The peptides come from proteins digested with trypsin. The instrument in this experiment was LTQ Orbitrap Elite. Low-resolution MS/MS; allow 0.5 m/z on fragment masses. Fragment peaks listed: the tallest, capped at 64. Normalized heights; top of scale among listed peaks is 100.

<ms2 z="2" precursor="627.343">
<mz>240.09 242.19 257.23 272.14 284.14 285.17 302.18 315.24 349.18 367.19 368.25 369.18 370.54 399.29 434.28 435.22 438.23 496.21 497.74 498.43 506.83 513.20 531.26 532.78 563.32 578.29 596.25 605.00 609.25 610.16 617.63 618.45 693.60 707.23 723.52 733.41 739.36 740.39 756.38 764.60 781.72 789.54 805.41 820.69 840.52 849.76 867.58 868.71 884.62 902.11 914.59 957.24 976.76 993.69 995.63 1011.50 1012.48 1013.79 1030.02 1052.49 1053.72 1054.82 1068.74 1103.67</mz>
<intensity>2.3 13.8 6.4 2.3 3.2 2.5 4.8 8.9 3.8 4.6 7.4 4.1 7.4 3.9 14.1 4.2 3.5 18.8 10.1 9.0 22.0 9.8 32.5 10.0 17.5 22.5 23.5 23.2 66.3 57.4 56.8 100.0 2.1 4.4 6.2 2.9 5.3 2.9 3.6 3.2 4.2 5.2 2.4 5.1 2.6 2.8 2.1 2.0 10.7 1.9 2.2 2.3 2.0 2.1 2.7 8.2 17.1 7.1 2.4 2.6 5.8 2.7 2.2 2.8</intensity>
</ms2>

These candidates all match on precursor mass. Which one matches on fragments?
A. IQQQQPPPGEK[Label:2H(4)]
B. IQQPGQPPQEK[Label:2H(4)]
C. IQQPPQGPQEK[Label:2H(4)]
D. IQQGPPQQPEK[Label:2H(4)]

The answer is A, IQQQQPPPGEK[Label:2H(4)]. Matches (b and y ions) = 12 for A, 6 for B, 6 for C and 6 for D.

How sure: 99%
Explained peaks: 618.45 (precursor-H2O++) | 609.25 (b5-NH3) | 531.26 (y5) | 506.83 (y9++) | 1012.48 (y9) | 434.28 (y4) | 242.19 (b2) | 884.62 (y8) | 513.20 (y5-H2O) | 498.43 (b4) | 723.52 (b6) | 739.36 (y7-NH3) | 435.22 (y4 M+1) | 756.38 (y7) | 740.39 (y7-NH3 M+1) | 1103.67 (b10) | 995.63 (y9-NH3) | 867.58 (y8-NH3)